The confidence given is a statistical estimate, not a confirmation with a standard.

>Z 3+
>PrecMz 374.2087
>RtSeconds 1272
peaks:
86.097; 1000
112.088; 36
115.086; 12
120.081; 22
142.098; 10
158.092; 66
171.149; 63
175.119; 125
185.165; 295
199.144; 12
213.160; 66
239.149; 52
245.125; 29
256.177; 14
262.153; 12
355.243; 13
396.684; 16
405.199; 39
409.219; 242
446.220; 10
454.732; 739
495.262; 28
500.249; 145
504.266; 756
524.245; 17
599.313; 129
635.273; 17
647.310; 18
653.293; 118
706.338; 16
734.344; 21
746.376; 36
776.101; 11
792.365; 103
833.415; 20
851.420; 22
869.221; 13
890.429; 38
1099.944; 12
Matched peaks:
| m/z | ion |
|---|---|
| 86.097 | L/I immonium |
| 112.088 | R-NH3 immonium |
| 120.081 | F immonium |
| 158.092 | y1-NH3 |
| 171.149 | internal VV-CO |
| 175.119 | y1 |
| 185.165 | a2 |
| 199.144 | internal VV |
| 213.160 | b2 |
| 245.125 | y2-NH3 |
| 256.177 | internal VR |
| 262.153 | y2 |
| 355.243 | internal VVR |
| 396.684 | y6-NH3++ |
| 405.199 | y6++ |
| 409.219 | y3 |
| 446.220 | y7-NH3++ |
| 454.732 | y7++ |
| 495.262 | y8-H2O++ |
| 500.249 | internal VRED |
| 504.266 | y8++ |
| 524.245 | y4 |
| 635.273 | y5-H2O |
| 653.293 | y5 |
| 792.365 | y6-NH3 |
Candidate: IVVREDFSR
ID confidence: 99%
PTMs: none
Molecular formula: C49H81N15O15
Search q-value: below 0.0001
From protein: Glutamate decarboxylase (SMACR_12755, A0A8S8ZNC3)
Protein positions: 446-454
Protein's organism: Sordaria macrospora
Measured neutral mass: 1119.604 Da
Order taken from the database: none

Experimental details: Sample origin: Sordaria macrospora. Sample details: strain: R19027 (wild type); genotype: wild type; genome: PRJNA391581; material: mycelium; time: 7 days; medium: BMM liquid medium; method: trypsin digestion, pH 8. The digestion used trypsin.